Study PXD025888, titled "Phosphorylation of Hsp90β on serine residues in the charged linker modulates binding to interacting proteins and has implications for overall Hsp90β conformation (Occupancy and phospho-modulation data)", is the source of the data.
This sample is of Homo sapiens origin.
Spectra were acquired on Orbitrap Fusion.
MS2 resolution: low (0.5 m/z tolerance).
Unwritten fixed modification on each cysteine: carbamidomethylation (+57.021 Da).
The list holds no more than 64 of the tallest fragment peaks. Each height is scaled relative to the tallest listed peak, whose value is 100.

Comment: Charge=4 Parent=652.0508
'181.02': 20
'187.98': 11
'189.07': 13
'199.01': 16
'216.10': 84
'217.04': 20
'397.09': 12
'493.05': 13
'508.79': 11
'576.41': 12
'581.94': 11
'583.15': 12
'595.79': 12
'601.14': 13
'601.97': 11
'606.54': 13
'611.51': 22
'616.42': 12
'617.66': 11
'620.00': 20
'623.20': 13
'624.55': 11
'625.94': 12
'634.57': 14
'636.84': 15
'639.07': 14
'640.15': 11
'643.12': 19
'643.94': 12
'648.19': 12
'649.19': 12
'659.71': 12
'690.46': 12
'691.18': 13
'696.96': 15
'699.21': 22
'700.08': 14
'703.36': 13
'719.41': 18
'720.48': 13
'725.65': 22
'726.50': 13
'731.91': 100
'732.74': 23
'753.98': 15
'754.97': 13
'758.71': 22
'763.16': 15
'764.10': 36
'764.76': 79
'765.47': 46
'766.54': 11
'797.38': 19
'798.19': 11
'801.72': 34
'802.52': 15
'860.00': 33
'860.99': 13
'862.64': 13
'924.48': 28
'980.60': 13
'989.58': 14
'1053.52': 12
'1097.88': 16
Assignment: SQVSEEEGK[Label:13C(6)15N(2)]EVES[Phospho]DK[Label:13C(6)15N(2)]EK[Label:13C(6)15N(2)]GEGGQK[Label:13C(6)15N(2)]
Assignment confidence: 95%
Explained intensity: 28% | Backbone bonds with an ion: 5 of 22 | Neutral mass: 2604.174 Da
Annotation: 216.10 b2, 397.09 y4, 583.15 y6, 719.41 y7, 731.91 y20-H3PO4+++, 753.98 b13++, 764.76 y20+++ or y21-H3PO4+++, 860.00 y16-H3PO4++